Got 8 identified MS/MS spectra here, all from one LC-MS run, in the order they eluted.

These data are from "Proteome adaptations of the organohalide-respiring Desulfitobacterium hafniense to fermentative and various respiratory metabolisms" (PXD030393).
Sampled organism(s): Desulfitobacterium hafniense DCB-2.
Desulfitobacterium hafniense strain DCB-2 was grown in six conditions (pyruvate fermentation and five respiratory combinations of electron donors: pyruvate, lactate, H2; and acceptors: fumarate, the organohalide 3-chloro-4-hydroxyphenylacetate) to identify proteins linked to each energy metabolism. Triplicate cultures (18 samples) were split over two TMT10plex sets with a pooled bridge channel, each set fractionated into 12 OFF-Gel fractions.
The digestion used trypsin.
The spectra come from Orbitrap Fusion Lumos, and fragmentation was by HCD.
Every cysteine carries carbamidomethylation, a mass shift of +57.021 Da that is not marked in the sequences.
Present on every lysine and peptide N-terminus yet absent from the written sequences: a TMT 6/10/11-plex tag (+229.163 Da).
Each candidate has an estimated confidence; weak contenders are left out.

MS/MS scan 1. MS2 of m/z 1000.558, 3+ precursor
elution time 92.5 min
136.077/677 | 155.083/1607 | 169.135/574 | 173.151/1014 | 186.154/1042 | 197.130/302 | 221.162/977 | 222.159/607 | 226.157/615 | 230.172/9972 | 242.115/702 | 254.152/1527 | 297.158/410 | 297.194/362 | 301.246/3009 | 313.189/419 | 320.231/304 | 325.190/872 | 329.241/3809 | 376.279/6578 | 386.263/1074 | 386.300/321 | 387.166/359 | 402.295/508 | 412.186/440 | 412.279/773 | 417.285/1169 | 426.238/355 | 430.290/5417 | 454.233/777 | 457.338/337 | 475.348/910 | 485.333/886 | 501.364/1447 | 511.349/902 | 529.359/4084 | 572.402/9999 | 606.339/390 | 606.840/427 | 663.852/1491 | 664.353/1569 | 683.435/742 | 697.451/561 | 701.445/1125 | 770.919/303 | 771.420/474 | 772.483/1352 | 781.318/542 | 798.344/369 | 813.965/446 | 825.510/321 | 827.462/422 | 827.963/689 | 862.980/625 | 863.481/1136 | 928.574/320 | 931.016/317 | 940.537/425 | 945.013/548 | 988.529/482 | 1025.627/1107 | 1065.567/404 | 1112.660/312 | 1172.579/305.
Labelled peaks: {"immonium Y": 136.077, "internal PG": 155.083, "internal VP-28": 169.135, "internal VP": 197.130, "intact tag": 230.172, "internal SPG": 242.115, "internal PGV": 254.152, "internal PAQ": 297.158, "a1": 301.246, "internal PGVA": 325.190, "b1": 329.241, "y1": 376.279, "internal DRD": 387.166, "a2": 402.295, "internal PAQD": 412.186, "b2-18": 412.279, "b2": 430.290, "internal PGVAE": 454.233, "y2-18": 457.338, "y2": 475.348, "a3": 501.364, "b3-18": 511.349, "b3": 529.359, "y3": 572.402, "b9^2+": 606.339, "b9^2+ isotope": 606.840, "b10^2+": 663.852, "b10^2+ isotope": 664.353, "y4-18": 683.435, "b5": 697.451, "y4": 701.445, "b12^2+": 770.919, "b12^2+ isotope": 771.420, "y5": 772.483, "b6": 825.510, "b13^2+": 827.462, "b13^2+ isotope": 827.963, "b14^2+": 862.980, "b14^2+ isotope": 863.481, "y7": 928.574, "b7": 940.537, "y8": 1025.627, "y9": 1112.660}
Top candidate: VTVPAQDRDDLTLAYSPGVAEPVK
Confidence in the match: high, 99%
Calculated mass: 2998.6381 Da
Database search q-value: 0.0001

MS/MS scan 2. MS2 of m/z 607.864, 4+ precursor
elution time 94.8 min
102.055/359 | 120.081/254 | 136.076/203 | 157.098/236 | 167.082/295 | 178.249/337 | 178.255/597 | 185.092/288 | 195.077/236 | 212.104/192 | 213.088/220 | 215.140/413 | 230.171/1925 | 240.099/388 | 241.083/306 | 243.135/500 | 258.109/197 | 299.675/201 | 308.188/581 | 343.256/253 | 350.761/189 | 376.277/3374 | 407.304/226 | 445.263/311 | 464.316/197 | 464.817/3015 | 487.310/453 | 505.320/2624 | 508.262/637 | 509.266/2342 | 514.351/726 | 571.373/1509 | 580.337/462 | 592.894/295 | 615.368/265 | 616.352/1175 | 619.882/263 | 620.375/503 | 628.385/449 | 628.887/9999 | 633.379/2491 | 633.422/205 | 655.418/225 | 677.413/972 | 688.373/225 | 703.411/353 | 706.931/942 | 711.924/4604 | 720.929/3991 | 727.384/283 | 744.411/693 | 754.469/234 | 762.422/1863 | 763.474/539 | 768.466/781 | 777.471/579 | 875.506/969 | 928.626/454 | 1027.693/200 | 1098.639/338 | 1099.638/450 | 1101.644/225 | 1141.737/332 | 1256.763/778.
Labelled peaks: {"immonium E": 102.055, "internal PS-28": 157.098, "internal PS-18": 167.082, "internal PS": 185.092, "internal DP": 213.088, "internal LE-28": 215.140, "intact tag": 230.171, "internal EQ-18": 240.099, "internal LE": 243.135, "internal EQ": 258.109, "y3-18^2+": 308.188, "b1": 343.256, "b2^2+": 350.761, "y1": 376.277, "b3^2+": 407.304, "b4^2+": 464.817, "y2-18": 487.310, "y2": 505.320, "b5^2+": 514.351, "b6^2+": 571.373, "y3-18": 615.368, "y3-17": 616.352, "b7-18^2+": 619.882, "b7-17^2+": 620.375, "b7^2+": 628.887, "y3": 633.379, "b8^2+": 677.413, "b9-18^2+": 711.924, "b9^2+": 720.929, "y4-18": 744.411, "y4": 762.422, "b10-18^2+": 768.466, "b10^2+": 777.471, "y5": 875.506, "b4": 928.626, "b5": 1027.693, "b6": 1141.737, "b7": 1256.763}
Top candidate: LKLDVNDPSILEQEK
Confidence in the match: high, 99%
Calculated mass: 2427.4193 Da
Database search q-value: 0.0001

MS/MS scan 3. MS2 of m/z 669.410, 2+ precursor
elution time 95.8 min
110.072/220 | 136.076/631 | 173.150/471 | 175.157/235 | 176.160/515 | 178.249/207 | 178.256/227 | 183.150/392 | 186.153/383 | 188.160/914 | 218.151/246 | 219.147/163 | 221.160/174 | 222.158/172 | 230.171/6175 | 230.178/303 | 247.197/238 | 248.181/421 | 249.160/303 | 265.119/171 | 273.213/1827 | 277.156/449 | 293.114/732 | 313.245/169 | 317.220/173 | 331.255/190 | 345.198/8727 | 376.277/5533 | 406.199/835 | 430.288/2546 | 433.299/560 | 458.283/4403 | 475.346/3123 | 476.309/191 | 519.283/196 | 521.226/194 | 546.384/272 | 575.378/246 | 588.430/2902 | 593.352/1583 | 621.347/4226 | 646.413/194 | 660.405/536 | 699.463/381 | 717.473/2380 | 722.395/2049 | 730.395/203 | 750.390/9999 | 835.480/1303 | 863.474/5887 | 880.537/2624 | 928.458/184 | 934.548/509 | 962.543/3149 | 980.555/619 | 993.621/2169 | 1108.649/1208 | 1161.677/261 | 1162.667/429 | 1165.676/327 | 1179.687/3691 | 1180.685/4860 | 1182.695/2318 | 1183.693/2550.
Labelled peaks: {"immonium Y": 136.076, "intact tag": 230.171, "internal LY-28": 249.160, "internal YE-28": 265.119, "internal LY": 277.156, "internal YE": 293.114, "b1": 345.198, "y1": 376.277, "internal LYE": 406.199, "a2": 430.288, "b2": 458.283, "y2": 475.346, "internal LYEL": 519.283, "y3": 588.430, "a3": 593.352, "b3": 621.347, "parent-18^2+": 660.405, "y4-18": 699.463, "y4": 717.473, "a4": 722.395, "b4": 750.390, "a5": 835.480, "b5": 863.474, "y5": 880.537, "a6": 934.548, "b6": 962.543, "y6": 993.621}
Top candidate: DLYELVK
Confidence in the match: high, 99%
Calculated mass: 1336.8008 Da
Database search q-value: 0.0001

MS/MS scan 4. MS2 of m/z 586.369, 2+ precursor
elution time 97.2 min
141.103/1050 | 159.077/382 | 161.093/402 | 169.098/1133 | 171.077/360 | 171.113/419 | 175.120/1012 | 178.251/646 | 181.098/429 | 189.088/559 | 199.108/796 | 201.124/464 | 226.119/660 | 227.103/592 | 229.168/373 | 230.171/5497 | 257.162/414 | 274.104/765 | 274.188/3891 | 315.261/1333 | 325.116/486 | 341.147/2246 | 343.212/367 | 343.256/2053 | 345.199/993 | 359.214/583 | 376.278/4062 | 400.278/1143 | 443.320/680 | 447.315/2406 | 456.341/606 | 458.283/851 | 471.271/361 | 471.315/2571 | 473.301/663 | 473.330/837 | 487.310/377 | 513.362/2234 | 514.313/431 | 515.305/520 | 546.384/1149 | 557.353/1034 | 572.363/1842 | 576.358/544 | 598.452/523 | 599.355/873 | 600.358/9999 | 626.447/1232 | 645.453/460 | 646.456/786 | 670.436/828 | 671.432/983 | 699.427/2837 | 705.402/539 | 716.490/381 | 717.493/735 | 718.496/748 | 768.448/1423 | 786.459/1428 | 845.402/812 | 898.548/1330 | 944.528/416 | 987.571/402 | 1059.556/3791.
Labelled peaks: {"y1": 175.120, "intact tag": 230.171, "y2-17": 257.162, "y2": 274.188, "b1": 345.199, "b2": 458.283, "b3": 557.353, "b4": 670.436, "b6": 898.548}
Top candidate: DIVLLDVR
Confidence in the match: fairly high, 90%
Calculated mass: 1170.7175 Da
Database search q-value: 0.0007
Looks chimeric with: ILGIPTPEEEAK, 3+, precursor 585.68. Ions: y1 376.278, y2 447.315, b2 456.341, b3 513.362, y3 576.358, b4 626.447, y4 705.402

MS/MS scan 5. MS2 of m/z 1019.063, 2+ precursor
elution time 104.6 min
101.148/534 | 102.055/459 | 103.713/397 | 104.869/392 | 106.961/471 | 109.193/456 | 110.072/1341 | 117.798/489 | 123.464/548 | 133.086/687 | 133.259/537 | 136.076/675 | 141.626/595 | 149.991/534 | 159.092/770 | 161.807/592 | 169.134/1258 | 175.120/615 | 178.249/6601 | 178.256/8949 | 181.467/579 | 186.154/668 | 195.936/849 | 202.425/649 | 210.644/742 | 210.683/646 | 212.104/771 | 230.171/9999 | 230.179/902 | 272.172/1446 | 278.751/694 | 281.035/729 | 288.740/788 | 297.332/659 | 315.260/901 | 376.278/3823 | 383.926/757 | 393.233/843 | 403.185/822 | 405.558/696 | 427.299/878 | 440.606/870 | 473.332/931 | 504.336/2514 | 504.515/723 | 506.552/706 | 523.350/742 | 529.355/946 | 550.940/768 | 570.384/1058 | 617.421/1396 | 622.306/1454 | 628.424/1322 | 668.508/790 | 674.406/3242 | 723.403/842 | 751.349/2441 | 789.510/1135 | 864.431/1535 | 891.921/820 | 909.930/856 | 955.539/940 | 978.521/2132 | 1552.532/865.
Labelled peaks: {"immonium E": 102.055, "immonium Y": 136.076, "intact tag": 230.171, "y1": 376.278, "b1": 393.233, "b4": 622.306, "y5": 674.406, "b5": 751.349, "b6": 864.431}
Top candidate: YGGDELLICLPGSGK
Confidence in the match: fairly high, 90%
Calculated mass: 2036.1018 Da
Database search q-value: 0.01

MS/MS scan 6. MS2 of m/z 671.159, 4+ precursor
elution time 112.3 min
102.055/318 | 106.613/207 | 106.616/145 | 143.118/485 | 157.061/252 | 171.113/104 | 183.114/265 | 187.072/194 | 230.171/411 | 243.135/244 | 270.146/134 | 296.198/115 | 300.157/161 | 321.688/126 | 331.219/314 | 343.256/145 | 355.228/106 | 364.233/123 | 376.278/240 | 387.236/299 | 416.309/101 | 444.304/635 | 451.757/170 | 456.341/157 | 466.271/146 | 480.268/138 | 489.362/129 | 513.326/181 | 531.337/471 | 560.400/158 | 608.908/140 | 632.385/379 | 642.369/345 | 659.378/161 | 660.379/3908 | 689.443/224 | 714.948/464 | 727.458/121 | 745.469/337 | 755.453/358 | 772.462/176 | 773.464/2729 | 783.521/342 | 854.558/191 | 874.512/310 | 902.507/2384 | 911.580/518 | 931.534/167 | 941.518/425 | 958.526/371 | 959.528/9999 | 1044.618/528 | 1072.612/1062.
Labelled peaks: {"immonium E": 102.055, "intact tag": 230.171, "b1": 343.256, "y1": 376.278, "b2": 456.341, "y2": 489.362, "y3": 560.400, "y7^2+": 608.908, "y4": 689.443, "y9^2+": 714.948, "y10^2+": 772.462, "b5": 783.521, "b6": 854.558, "b7": 911.580}
Top candidate: IIVDLAGVQDPDKAVEALK
Confidence in the match: fairly high, 90%
Calculated mass: 2680.5984 Da
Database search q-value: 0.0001

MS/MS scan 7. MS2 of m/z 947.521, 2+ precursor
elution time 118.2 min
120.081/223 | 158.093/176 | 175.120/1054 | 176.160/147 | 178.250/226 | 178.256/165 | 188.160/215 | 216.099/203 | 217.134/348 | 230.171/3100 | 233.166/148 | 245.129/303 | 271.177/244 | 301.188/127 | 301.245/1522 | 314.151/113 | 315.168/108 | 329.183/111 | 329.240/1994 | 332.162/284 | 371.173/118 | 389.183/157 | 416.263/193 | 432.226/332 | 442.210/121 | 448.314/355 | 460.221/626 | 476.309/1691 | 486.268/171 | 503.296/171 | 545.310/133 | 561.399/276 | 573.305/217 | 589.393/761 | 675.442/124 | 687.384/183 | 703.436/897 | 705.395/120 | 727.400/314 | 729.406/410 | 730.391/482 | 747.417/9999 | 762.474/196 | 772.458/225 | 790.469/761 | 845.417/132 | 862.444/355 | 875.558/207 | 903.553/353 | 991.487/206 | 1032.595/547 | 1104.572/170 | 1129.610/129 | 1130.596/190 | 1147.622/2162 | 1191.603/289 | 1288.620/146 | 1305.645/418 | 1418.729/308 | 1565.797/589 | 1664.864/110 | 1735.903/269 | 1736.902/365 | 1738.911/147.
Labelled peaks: {"immonium F": 120.081, "y1-17": 158.093, "y1": 175.120, "internal SGA": 216.099, "internal PF-28": 217.134, "intact tag": 230.171, "internal PF": 245.129, "y2-17": 271.177, "a1": 301.245, "internal PFS-18": 314.151, "internal LNS": 315.168, "internal SGAI": 329.183, "b1": 329.240, "internal PFS": 332.162, "internal PFSG": 389.183, "y4": 416.263, "a2": 448.314, "internal PFSGA": 460.221, "b2": 476.309, "y5-17": 486.268, "y5": 503.296, "a3": 561.399, "internal PFSGAI": 573.305, "b3": 589.393, "a4": 675.442, "b4": 703.436, "y7-18": 729.406, "y7-17": 730.391, "y7": 747.417, "a5": 762.474, "b5-18": 772.458, "b5": 790.469, "y8-17": 845.417, "y8": 862.444, "a6": 875.558, "b6": 903.553, "y9": 991.487, "b7": 1032.595, "y10": 1104.572, "b8-18": 1129.610, "b8-17": 1130.596, "b8": 1147.622, "y11": 1191.603, "y12-17": 1288.620, "y12": 1305.645, "y13": 1418.729, "y14": 1565.797}
Top candidate: VFLNSLEDPFSGAIR
Confidence in the match: high, 99%
Calculated mass: 1893.0199 Da
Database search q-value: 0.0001

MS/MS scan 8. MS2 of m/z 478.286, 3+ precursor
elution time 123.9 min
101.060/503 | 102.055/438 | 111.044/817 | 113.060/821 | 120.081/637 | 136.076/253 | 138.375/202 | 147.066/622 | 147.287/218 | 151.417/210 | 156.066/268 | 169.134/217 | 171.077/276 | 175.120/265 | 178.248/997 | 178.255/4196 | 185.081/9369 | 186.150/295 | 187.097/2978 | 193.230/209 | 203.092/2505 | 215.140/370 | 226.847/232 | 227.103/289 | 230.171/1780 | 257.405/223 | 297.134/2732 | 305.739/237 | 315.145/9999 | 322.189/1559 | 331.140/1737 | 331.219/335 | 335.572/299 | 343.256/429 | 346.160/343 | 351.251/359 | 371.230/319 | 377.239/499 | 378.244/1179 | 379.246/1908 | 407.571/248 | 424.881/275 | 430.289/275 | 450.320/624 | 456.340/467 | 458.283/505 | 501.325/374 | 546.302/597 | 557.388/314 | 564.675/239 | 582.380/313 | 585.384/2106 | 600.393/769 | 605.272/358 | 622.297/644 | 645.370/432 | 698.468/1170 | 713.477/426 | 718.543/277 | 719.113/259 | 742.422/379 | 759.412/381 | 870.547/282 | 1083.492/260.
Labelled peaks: {"immonium E": 102.055, "immonium F": 120.081, "y1": 175.120, "intact tag": 230.171, "y2": 322.189, "b1": 343.256, "b2": 456.340, "a3": 557.388, "b3": 585.384, "y5-17": 605.272, "y5": 622.297, "b4": 698.468}
Top candidate: LLELIANDFR
Confidence in the match: fairly high, 90%
Calculated mass: 1431.8289 Da
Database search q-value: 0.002